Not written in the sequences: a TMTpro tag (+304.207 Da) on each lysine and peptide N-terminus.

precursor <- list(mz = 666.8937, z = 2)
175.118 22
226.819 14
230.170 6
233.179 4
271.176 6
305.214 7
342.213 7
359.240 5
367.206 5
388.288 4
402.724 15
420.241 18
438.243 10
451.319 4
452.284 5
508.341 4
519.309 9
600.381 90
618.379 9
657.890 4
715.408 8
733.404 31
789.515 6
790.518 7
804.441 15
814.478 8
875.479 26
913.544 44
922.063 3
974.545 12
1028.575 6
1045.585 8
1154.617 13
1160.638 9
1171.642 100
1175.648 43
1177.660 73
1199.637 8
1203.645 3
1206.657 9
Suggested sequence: DVVDAAVALR (secure)
Mods: only the fixed ones
Formula: C52[13C]7H102N14[15N]2O18
Error: -0.4 ppm
Share of listed intensity explained: 48%
Neutral mass: 1331.773 Da
Order taken from the database: none
Fragment assignments: {"600.38": "y6", "913.54": "y9", "733.40": "b4", "875.48": "b6", "175.12": "y1", "420.24": "b1", "804.44": "b5", "974.55": "b7", "519.31": "b2", "618.38": "b3", "1045.59": "b8", "814.48": "y8", "715.41": "y7", "305.21": "intact tag", "342.21": "y3-NH3", "271.18": "y2-NH3", "359.24": "y3", "657.89": "precursor-H2O(2+)"}

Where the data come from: Proteolysis: trypsin. Instrument for these spectra: Orbitrap Fusion Lumos.